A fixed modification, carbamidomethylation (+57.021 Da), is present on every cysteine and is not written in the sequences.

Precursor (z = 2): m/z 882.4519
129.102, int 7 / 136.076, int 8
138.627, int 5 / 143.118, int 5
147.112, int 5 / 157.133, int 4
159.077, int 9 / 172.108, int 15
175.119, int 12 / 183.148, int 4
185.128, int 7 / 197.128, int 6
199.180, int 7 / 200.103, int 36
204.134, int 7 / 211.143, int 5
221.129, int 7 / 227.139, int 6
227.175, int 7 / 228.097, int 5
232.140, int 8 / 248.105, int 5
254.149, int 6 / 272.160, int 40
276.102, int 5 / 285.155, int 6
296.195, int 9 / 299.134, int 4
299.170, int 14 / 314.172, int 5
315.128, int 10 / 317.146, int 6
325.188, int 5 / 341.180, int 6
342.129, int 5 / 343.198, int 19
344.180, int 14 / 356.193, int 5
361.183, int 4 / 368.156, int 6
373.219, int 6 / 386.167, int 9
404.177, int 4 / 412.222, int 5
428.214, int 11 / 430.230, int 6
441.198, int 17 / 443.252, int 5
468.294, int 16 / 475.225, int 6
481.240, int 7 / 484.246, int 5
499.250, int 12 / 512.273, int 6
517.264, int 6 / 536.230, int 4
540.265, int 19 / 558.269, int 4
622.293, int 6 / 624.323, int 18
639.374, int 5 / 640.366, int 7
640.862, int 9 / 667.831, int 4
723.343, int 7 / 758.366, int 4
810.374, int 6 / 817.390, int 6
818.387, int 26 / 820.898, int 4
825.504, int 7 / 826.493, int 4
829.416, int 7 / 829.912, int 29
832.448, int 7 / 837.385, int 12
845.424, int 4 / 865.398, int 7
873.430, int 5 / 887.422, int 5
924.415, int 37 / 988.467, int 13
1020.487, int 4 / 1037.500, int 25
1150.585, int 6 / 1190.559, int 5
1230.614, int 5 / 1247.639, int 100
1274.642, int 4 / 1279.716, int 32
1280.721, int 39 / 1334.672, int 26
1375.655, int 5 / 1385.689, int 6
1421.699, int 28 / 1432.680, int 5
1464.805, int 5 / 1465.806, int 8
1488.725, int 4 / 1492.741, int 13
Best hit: SAIASSPILSNTFNEGR
Estimated probability: 0.99
Modified residues: none
Elemental formula: C75H122N22O27
Monoisotopic mass: 1762.8850 Da
Precursor mass error: +2.4 ppm
Measured neutral mass: 1762.889 Da
Cleavage: one end was not made by the enzyme
Peak identities: 175.12: y1+; 232.14: y2+; 361.18: y3+; 475.23: y4+; 622.29: y5+; 723.34: y6+; 837.39: y7+; 924.42: y8+; 1037.50: y9+; 1150.59: y10+; 1247.64: y11+; 624.32: y11++; 1334.67: y12+; 1421.70: y13+; 1492.74: y14+; 159.08: b2+; 272.16: b3+; 343.20: b4+; 430.23: b5+; 517.26: b6+; 1230.61: y11-NH3+; 254.15: b3-H2O+; 325.19: b4-H2O+; 412.22: b5-H2O+; 499.25: b6-H2O+; 157.13: int AI-CO; 183.15: int PI-CO; 185.13: int AI; 199.18: int IL-CO; 211.14: int PI; 227.18: int IL

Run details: Sample conditions: organism: Synechococcus; treatment: cyanophage infection. The digestion used trypsin. Spectra were acquired by HCD fragmentation; the instrument was Q Exactive.